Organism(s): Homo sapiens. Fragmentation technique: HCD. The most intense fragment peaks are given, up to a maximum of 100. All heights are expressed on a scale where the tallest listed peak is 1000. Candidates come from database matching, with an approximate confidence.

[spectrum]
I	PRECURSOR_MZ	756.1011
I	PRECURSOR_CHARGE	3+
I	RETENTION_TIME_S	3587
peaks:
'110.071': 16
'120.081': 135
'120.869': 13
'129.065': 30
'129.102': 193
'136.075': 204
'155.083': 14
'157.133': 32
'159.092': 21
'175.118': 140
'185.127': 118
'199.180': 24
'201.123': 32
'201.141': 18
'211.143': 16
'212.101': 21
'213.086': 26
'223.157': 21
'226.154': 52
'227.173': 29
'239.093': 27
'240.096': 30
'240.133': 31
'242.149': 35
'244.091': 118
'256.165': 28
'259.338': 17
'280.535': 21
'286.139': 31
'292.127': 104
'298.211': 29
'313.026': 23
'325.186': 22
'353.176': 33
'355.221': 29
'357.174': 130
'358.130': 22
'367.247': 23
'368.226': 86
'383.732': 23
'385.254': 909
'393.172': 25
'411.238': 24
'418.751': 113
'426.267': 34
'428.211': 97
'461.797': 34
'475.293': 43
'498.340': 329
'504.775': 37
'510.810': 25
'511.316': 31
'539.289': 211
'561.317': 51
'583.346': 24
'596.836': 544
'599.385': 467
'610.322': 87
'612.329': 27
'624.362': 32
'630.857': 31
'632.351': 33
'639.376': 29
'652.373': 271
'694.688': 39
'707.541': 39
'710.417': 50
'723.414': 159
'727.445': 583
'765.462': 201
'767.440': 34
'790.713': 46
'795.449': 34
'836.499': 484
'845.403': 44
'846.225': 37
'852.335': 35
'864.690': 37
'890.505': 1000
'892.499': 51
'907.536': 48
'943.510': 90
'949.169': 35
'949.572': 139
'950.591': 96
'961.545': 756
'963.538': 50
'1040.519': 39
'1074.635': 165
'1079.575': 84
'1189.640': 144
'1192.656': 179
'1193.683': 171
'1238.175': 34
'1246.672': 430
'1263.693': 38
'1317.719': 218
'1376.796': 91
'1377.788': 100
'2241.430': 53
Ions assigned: 175.12 (y1 +R), 385.25 (y3 +PL), 498.34 (y4 +L), 599.39 (y5 +T), 727.45 (y6 +Q), 890.51 (y7 +Y), 961.55 (y8 +A), 1074.64 (y9 +L), 1189.64 (y10 +D), 1246.67 (y11 +G), 1317.72 (y12 +A), 226.15 (b2 +PK), 411.24 (b4 +GQ), 539.29 (b6 +GA), 652.37 (b7 +I), 765.46 (b8 +L), 836.50 (b9 +A), 418.75 (b9++), 949.57 (b10 +L), 475.29 (b10++), 510.81 (b11++ +A), 1192.66 (b13 +GD), 596.84 (b13++), 1376.80 (b15 +LA), 367.25 (y3-H2O), 368.23 (y3-NH3), 710.42 (y6-NH3), 355.22 (y6-H2O++), 129.07 (int(GA)), 157.13 (int(AI-CO)), 185.13 (int(AI)), 199.18 (int(IL-CO)), 211.14 (int(LP)), 227.17 (int(IL)), 242.15 (int(GAI)), 244.09 (int(AGD)), 256.17 (int(ALA)), 286.14 (int(GDL)), 292.13 (int(YQ)), 298.21 (int(AIL)), 357.17 (int(LAGD)), 136.08 (immonium Y), 511.32 (b11++ isotope), 1377.79 (b15 isotope)
Call: PKGQGAILALAGDLAYQTLPLR
Chance of being right: 99%
Other possibilities: none close
Theoretical neutral mass: 2265.2845 Da | Error: -1.3 ppm | Cleavages seen: 17 of 21 | Protein match: Lck-interacting transmembrane adapter 1 (LIME1, Q9H400) | Species: Homo sapiens | Measured neutral mass: 2265.281 Da | Order taken from the database: P1-K2, G3-Q4, G5-A6, P20-L21